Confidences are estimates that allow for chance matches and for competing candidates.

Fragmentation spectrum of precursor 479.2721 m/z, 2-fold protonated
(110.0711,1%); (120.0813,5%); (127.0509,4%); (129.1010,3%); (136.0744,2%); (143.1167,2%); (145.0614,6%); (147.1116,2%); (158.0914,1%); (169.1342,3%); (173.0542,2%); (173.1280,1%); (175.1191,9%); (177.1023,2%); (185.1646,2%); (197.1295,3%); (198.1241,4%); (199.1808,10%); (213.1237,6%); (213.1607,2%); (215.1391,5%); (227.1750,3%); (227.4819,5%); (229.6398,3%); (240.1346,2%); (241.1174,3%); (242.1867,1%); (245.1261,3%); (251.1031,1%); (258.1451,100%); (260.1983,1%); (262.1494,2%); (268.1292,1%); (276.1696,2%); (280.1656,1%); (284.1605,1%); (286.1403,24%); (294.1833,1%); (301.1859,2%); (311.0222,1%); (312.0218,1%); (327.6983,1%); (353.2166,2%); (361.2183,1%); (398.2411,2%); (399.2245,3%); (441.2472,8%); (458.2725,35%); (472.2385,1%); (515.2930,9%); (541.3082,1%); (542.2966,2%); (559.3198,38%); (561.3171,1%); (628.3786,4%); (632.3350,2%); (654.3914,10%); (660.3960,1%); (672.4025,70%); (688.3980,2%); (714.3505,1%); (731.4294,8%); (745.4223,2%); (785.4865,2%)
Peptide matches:
1) D[Carbamidomethyl]LLTPVSR	low
2) [Carbamidomethyl]-DLLTPVSR	low
Neutral mass: 956.530 Da
Matched peaks (top candidate):
a1 145.0614
y1-17 158.0914
internal PV-28 169.1342
y1 175.1191
internal PV 197.1295
internal LL-28 199.1808
internal LT 215.1391
internal LL 227.1750
y4(2+) 229.6398
y2-17 245.1261
a2 258.1451
y2 262.1494
b2-18 268.1292
y5(2+) 280.1656
internal PVS 284.1605
b2 286.1403
y6-18(2+) 327.6983
y3 361.2183
b3 399.2245
y4-17 441.2472
y4 458.2725
y5-18 541.3082
y5-17 542.2966
y5 559.3198
y6-18 654.3914
y6 672.4025
y7 785.4865

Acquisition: Species: Homo sapiens. The protein sample was treated with trypsin for digestion. Instrument: Q Exactive HF; fragmentation: HCD.